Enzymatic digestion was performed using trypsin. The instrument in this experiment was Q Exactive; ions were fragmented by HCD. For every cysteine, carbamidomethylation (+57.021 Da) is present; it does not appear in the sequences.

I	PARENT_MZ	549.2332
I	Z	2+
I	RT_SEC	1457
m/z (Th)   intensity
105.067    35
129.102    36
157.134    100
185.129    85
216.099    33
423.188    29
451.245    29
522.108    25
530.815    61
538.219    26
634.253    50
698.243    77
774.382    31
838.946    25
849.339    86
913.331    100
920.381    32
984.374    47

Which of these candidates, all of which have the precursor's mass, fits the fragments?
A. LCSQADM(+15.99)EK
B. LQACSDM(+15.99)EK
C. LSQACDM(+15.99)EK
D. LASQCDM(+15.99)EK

Answer: D
b and y ions that find a matching peak: 3 for A, 3 for B, 4 for C and 6 for D.

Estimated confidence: high
Interpreted peaks:
157.13 → a2
913.33 → y7
849.34 → y7-CH4SO
185.13 → b2
698.24 → y5
984.37 → y8
129.10 → y1-H2O
216.10 → int SQ
920.38 → y8-CH4SO
423.19 → y3
538.22 → y4